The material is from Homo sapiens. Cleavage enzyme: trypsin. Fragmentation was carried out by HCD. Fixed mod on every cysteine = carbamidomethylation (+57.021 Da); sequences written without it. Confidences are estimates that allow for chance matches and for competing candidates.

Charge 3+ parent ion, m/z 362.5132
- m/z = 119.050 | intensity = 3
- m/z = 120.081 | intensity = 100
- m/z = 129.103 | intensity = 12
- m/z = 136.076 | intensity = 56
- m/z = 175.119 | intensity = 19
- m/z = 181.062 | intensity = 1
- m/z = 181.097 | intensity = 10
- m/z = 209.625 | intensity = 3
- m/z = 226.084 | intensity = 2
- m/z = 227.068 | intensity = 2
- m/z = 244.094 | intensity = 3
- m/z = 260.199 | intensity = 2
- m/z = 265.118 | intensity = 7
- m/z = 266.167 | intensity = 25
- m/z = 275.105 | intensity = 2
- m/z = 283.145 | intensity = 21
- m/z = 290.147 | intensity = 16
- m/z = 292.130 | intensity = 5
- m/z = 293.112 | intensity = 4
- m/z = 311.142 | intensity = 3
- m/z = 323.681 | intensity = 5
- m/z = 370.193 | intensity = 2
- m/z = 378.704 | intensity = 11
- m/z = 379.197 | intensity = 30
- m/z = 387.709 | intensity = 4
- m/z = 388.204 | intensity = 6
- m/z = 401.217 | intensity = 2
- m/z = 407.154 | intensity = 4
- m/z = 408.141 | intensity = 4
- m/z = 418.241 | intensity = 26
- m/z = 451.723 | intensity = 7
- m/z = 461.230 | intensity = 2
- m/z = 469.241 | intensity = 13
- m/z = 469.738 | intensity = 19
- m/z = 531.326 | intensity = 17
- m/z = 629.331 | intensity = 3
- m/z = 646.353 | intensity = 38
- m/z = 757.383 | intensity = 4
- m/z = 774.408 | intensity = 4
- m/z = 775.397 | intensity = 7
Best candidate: FYQ(deam)DLKDR
How sure: 90%
Alternatives: FYQDLKDR isolated at M+1 (confidence 5%)
Modifications: deamidation on Q3
Chemical formula: C49H72N12O16
Matched intensity: 82%
Cleavages seen: 7 of 7
Protein: Mesencephalic astrocyte-derived neurotrophic factor (MANF, P55145)
Position in protein: 40-47
Species: Homo sapiens
Peak identities (top candidate): 120.081 [F immonium], 136.076 [Y immonium], 646.353 [y5], 379.197 [y6-H2O++], 418.241 [y3], 266.167 [y4++], 283.145 [a2], 175.119 [y1], 469.738 [y7++], 531.326 [y4], 290.147 [y2], 265.118 [int YQ(deam)-CO], 775.397 [y6], 388.204 [y6++], 323.681 [y5++], 757.383 [y6-H2O], 408.141 [int YQ(deam)D], 293.112 [int YQ(deam)], 209.625 [y3++], 311.142 [b2], 629.331 [y5-NH3], 401.217 [y3-NH3]